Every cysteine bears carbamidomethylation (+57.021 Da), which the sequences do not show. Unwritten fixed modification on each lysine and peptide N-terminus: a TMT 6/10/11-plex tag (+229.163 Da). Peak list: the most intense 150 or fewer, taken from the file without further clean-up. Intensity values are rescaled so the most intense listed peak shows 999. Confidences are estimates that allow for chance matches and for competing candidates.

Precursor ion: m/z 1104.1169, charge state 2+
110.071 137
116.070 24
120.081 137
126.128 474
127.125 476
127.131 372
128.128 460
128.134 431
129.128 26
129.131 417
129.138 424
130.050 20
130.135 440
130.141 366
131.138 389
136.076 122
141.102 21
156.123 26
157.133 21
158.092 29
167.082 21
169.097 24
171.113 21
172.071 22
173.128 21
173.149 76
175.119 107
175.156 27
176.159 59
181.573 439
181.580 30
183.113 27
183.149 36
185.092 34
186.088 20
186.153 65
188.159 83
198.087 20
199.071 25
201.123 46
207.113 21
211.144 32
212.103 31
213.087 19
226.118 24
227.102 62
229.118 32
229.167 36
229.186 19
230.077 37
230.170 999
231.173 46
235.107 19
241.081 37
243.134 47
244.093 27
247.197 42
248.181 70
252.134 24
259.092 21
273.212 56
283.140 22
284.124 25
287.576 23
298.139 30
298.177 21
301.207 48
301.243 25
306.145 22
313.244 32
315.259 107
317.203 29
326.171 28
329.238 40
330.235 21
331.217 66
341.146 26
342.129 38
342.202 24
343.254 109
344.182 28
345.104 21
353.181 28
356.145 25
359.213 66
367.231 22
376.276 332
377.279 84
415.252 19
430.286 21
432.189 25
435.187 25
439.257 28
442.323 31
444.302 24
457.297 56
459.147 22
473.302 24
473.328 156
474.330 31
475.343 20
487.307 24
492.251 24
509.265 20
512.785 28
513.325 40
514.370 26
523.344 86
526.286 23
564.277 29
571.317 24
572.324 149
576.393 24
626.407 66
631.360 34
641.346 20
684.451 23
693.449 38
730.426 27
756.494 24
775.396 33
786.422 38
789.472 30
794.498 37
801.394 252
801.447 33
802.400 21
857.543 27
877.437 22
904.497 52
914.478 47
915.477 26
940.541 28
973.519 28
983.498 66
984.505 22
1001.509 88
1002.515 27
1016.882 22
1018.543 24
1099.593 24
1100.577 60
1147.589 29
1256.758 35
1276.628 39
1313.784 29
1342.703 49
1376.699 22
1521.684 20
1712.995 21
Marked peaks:
376.276 → y1 +K
523.344 → y2 +F
693.449 → y4 +GI
794.498 → y5 +T
343.254 → b1 +L
457.297 → b2 +N
572.324 → b3 +D
801.394 → b5 +ND
914.478 → b6 +I
1001.509 → b7 +S
1100.577 → b8 +V
1342.703 → b10 +LE
983.498 → b7-H2O
315.259 → a1
973.519 → a7
342.202 → int VLE
345.104 → int DND
459.147 → int NDND
120.081 → immonium F
230.170 → tag ion
126.128 → tag reporter
127.125 → tag reporter
127.131 → tag reporter
128.128 → tag reporter
128.134 → tag reporter
129.128 → tag reporter
129.131 → tag reporter
129.138 → tag reporter
130.135 → tag reporter
130.141 → tag reporter
131.138 → tag reporter
231.173 → tag ion isotope
377.279 → y1 isotope
802.400 → b5 isotope
915.477 → b6 isotope
984.505 → b7-H2O isotope
1002.515 → b7 isotope
Putative IDs:
1) LNDNDISVLEATGIFK	0.99
Monoisotopic mass: 2206.2251 Da
Error: -2.6 ppm
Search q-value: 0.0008
From protein: Slit homolog 3 protein (Slit3, Q9WVB4)
Residues: 539-554
Precursor neutral mass: 2206.219 Da
Stretches of unproven order: N4-D5, L9-E10, G13-I14

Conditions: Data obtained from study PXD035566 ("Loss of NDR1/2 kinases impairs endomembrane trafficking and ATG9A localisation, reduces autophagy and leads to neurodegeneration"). The sample comes from Mus musculus. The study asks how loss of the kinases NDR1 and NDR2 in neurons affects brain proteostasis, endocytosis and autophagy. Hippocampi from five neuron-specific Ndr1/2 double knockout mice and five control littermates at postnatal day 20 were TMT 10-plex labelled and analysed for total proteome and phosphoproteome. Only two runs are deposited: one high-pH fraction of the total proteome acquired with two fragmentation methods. Conditions of this sample: strain: C57BL/6J background; material: hippocampus; time: postnatal day 20; extract: total proteome (phospho-enrichment flow-through), high-pH reversed-phase fraction; tmt mix: 5 control and 5 Ndr1/2 double knockout hippocampi; fraction: high-pH fraction 4. Proteolytic enzyme: trypsin. The spectra come from Orbitrap Eclipse, and fragmentation was by HCD.